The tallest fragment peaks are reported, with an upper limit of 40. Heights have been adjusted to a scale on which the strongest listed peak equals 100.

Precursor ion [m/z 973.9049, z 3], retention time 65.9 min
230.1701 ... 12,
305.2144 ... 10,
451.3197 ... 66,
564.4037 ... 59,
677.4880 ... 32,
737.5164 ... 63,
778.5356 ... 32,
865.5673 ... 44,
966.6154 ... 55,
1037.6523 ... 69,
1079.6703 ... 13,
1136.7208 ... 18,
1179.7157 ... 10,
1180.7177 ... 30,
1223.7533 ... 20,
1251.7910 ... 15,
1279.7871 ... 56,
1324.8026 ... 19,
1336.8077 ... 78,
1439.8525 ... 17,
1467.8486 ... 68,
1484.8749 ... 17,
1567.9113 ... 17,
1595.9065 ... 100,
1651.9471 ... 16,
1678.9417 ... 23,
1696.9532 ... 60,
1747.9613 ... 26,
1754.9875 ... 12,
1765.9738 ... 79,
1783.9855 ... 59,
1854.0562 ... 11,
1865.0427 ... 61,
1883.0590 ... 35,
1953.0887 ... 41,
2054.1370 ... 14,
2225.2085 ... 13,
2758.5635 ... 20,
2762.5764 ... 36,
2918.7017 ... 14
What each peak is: 305.2144 (cleaved tag); 451.3197 (y1+); 564.4037 (y2+); 677.4880 (y3+); 737.5164 (b1+); 778.5356 (y4+); 865.5673 (y5+); 966.6154 (y6+); 1037.6523 (y7+); 1079.6703 (b5+); 1136.7208 (y8+); 1180.7177 (b6+); 1223.7533 (y9+); 1251.7910 (a7+); 1279.7871 (b7+); 1324.8026 (y10+); 1336.8077 (b8+); 1439.8525 (a9+); 1467.8486 (b9+); 1567.9113 (a10+); 1595.9065 (b10+); 1678.9417 (b11-H2O+); 1696.9532 (b11+); 1765.9738 (b12-H2O+); 1783.9855 (b12+); 1865.0427 (b13-H2O+); 1883.0590 (b13+); 2225.2085 (b17-H2O+)
Proposed peptide: (tmtpro)-K(tmtpro)PTGSTVGMQTSVATSTLLK(tmtpro) (99%)
Modified residues: a TMTpro tag on the N-terminus, a TMTpro tag on K1 and a TMTpro tag on K20
Calculated mass: 2918.6932 Da
Error: -0.1 ppm
Cleavages seen: 16 of 19
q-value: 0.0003
Source protein: Diphosphomevalonate decarboxylase (Mvd, Q62967)
Location: 208-227
Observed mass: 2918.693 Da

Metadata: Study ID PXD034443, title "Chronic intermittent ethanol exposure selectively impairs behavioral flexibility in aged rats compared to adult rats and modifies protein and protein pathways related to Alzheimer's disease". Organism(s): Rattus norvegicus. Sample details: material: hippocampus; time: young adult (8 weeks old at start); tmt mix: ethanol gavage and water gavage rats; fraction: 19. Protease used: trypsin. The measurements were made on Q Exactive HF.